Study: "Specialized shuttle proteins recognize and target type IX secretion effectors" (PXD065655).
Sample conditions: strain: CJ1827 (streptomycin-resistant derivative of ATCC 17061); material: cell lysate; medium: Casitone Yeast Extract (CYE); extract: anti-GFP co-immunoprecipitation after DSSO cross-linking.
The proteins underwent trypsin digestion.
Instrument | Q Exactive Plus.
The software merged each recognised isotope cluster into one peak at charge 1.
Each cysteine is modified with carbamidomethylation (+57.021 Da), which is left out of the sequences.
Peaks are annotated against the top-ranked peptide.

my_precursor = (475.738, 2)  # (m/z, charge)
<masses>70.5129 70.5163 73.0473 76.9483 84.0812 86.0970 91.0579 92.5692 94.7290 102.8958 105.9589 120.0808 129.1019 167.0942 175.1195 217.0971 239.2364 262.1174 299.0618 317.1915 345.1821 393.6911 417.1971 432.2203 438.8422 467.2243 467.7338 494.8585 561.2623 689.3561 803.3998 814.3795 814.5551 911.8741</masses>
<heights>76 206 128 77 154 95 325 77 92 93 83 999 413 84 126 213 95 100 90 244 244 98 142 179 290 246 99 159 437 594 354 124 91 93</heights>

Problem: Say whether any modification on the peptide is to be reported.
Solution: No, nothing to report.

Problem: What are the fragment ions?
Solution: [(175.1195, "y_1+ +R"), (317.1915, "y_3+ +AA"), (432.2203, "y_4+ +D"), (561.2623, "y_5+ +E"), (689.3561, "y_6+ +K"), (345.1821, "y_6++"), (803.3998, "y_7+ +N"), (262.1174, "b_2+ +FN"), (393.6911, "y_7-NH3++"), (467.2243, "prec-NH3++"), (84.0812, "imm(K-NH3)"), (120.0808, "imm(F)")]

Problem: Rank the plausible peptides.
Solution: FNKEDAAR [0.99]

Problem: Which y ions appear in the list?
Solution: y1, y3, y4, y5, y6 and y7.

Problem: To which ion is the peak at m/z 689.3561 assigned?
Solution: The peak at m/z 689.3561 is y_6+: the last 6 residues (KEDAAR), charge 1+.